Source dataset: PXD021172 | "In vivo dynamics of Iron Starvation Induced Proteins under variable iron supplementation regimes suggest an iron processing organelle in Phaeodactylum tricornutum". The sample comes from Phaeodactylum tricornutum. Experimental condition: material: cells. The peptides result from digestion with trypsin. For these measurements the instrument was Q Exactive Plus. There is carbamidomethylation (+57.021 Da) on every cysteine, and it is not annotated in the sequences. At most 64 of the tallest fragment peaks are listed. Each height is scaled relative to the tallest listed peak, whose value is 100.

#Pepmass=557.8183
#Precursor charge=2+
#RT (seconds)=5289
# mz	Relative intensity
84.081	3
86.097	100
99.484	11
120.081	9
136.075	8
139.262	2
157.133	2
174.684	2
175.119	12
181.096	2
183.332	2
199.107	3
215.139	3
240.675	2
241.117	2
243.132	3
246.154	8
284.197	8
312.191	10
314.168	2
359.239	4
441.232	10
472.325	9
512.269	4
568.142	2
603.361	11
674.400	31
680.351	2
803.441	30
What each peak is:
  86.097 immonium L/I
  674.400 y6
  803.441 y7
  175.119 y1
  603.361 y5
  312.191 b3
  441.232 b4
  472.325 y4
  246.154 y2
  284.197 a3
  359.239 y3
  512.269 b5
  243.132 LE internal
  199.107 b2
  215.139 LE-CO internal
  181.096 b2-H2O
  314.168 ALE internal
Call: (+27.99)-VALEAMILAR, fairly high, 90%
Modifications: formylation on the N-terminus; Molecular formula: C49H87N13O14S; Theoretical neutral mass: 1113.6216 Da; Precursor error: +0.4 ppm; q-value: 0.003; Protein: Ribulose bisphosphate carboxylase large chain (rbcL, Q9TK52); Position in protein: 425-434